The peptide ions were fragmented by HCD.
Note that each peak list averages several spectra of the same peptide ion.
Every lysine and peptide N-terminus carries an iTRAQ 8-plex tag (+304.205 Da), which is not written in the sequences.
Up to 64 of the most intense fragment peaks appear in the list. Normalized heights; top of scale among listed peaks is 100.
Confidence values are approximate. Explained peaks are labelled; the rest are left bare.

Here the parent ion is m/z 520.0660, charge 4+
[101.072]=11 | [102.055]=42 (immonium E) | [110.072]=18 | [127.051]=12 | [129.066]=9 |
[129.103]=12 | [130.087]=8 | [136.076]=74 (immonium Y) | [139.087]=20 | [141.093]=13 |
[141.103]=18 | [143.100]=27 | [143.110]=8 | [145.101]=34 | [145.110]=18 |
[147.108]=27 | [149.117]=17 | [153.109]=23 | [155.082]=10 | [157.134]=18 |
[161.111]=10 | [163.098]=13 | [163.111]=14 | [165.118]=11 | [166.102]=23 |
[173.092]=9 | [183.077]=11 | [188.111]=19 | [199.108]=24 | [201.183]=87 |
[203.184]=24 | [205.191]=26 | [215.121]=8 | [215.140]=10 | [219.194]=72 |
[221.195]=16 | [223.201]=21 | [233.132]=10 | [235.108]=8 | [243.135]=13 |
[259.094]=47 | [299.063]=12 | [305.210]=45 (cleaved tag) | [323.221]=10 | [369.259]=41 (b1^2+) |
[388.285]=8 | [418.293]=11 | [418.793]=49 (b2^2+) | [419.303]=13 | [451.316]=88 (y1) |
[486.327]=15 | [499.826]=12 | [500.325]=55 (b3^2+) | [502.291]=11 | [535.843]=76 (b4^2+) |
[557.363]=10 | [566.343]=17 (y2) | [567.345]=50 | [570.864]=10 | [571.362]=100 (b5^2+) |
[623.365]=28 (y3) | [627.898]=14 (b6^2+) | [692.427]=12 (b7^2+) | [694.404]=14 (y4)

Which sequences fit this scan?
{"KVYAAIEAGDK": "near certain, 99%"}